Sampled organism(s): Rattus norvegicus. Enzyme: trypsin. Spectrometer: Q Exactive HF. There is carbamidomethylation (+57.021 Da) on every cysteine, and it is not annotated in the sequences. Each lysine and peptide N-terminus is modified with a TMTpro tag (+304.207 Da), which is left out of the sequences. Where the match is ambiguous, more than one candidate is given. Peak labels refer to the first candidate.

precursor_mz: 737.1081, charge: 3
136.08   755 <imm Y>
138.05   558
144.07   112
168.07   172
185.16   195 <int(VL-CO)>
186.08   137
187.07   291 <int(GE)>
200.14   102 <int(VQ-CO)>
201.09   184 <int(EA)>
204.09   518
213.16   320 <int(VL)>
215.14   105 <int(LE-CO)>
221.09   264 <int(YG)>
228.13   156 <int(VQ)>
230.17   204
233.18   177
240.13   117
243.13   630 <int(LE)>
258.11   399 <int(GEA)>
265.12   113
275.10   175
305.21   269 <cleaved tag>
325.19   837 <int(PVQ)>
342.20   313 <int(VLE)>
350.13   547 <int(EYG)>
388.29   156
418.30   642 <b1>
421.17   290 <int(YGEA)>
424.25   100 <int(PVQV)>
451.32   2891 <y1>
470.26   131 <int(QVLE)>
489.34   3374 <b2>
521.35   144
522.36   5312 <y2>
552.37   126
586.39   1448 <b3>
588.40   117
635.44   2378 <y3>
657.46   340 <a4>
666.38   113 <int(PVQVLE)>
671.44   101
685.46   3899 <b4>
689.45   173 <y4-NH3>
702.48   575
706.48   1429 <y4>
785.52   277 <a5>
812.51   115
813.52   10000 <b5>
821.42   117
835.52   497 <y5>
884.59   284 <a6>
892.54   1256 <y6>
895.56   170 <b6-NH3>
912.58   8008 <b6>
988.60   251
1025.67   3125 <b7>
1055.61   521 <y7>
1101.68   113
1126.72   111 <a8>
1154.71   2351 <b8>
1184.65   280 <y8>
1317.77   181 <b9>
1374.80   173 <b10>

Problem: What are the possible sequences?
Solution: LAPVQVLEYGEAIAK - high

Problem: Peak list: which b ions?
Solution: b1, b2, b3, b4, b5, b6, b7, b8, b9 and b10.

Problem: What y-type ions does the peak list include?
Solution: y1, y2, y3, y4, y5, y6, y7 and y8.

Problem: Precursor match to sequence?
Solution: A theoretical m/z of 737.1078 puts the error at +0.4 ppm.

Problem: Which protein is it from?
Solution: RCG57450 (rCG_57450, A6JH59), residues 511 to 525; it is shared, with other genes numbering 1.